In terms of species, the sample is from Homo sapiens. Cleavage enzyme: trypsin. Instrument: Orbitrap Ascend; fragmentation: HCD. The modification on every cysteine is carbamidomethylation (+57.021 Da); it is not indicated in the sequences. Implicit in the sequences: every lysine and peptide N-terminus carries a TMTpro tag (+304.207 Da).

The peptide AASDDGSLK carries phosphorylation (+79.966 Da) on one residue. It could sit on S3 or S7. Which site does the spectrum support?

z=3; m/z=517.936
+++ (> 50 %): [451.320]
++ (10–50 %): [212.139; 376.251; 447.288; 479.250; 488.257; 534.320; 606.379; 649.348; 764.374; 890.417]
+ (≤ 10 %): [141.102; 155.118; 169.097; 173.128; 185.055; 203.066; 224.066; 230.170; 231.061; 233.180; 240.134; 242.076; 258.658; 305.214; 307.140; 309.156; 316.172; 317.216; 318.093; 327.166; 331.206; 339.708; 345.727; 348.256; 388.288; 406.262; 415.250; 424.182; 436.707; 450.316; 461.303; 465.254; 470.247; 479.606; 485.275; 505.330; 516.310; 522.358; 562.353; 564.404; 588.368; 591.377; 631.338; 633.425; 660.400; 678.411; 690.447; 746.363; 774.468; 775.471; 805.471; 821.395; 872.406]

Putting the modification on S7 matches b3 at 534.320, b4 at 649.348 and b5 at 764.374; putting it on S3 does not. It is on S7, making the peptide AASDDGS[Phospho]LK.

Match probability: 99%
Labelled peaks: 451.320 y1; 890.417 b7-H3PO4; 649.348 b4; 447.288 b2; 764.374 b5; 376.251 b1; 534.320 b3; 345.727 y4-H3PO4^2; 690.447 y4-H3PO4; 305.214 intact tag; 564.404 y2; 821.395 b6; 516.310 b3-H2O; 633.425 y3-H3PO4; 805.471 y5-H3PO4; 318.093 internal SDD; 317.216 y3-H3PO4^2; 348.256 a1; 746.363 b5-H2O; 231.061 internal DD; 631.338 b4-H2O; 203.066 internal SD; 485.275 precursor-H3PO4^3; 185.055 internal SD-H2O